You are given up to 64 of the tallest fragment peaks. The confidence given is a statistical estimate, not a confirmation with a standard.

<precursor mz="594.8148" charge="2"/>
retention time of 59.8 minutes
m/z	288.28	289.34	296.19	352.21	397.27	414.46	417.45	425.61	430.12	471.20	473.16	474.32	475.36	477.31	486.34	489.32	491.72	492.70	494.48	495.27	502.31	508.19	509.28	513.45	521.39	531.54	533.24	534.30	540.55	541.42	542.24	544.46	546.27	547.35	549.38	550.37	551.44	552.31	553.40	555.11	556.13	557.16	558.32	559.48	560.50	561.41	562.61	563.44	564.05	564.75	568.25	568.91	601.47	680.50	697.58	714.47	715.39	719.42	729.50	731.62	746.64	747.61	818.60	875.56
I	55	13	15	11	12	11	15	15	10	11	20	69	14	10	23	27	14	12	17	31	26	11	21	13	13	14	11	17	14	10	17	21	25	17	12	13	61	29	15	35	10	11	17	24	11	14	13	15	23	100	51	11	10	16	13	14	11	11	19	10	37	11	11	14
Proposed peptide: EALEK(carb)TGEIR
Probability: 90%
PTMs: carbamylation on K5 | Mass error: +0.4 ppm | Bonds covered: 6 of 9 | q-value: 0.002 | Measured neutral mass: 1187.615 Da | Order taken from the database: E1-A2, K5-T6, I9-R10
Ions assigned: 288.28 [y2+], 296.19 [b3-H2O+], 417.45 [y3+], 474.32 [y4+], 475.36 [y4+ 13C], 495.27 [y8++], 746.64 [y6+], 747.61 [y6+ 13C], 875.56 [y7+]

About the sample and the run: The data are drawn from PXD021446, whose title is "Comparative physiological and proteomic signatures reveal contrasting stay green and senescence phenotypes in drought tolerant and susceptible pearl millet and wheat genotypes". Species in the dataset: Triticum aestivum and [Pennisetum] glaucum subsp. monodii. Sample details: extract: total protein, SDS-PAGE pre-fractionated, in-gel tryptic digest. Protease for the digest: trypsin. Mass spectrometer: LTQ Orbitrap Elite. Fragmentation method: CID. Fragments were measured at unit resolution, so match them within 0.5 m/z.